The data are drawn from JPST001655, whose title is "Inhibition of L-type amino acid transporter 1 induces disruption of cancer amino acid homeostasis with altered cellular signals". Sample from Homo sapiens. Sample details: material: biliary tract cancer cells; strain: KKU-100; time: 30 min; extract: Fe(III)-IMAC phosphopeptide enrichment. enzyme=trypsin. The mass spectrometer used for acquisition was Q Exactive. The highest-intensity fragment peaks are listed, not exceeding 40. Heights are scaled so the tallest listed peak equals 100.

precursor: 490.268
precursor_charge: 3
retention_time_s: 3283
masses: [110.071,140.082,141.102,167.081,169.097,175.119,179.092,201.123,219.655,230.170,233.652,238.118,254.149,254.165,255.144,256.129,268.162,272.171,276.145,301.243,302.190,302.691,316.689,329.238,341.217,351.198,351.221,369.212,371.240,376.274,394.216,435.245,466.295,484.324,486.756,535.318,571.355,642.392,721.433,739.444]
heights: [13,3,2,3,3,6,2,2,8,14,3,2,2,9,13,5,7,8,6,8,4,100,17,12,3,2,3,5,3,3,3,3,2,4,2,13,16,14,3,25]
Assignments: y1 at 175.119 | y2 at 272.171 | y3 at 371.240 | y4 at 484.324 | y5 at 571.355 | y6 at 642.392 | y7 at 739.444 | b1 at 329.238 | b2 at 466.295 | b2^2+ at 233.652 | y2-17 at 255.144 | y7-18 at 721.433 | b3-98 at 535.318 | b3-98^2+ at 268.162 | b4-98^2+ at 316.689 | a1 at 301.243 | internal-PA-28 at 141.102 | internal-PA at 169.097 | internal-SL at 201.123 | internal-PAS-18 at 238.118 | internal-PAS at 256.129 | internal-PASL at 369.212 | imm. H at 110.071 | tag ion at 230.170
Rank 1: [+229.1629]-VHS[+79.9663]PPASLVPR [99%]
Monoisotopic mass: 1467.7802 Da | Explained intensity: 56% | Backbone bonds with an ion: 9 of 10 | Precursor neutral mass: 1467.782 Da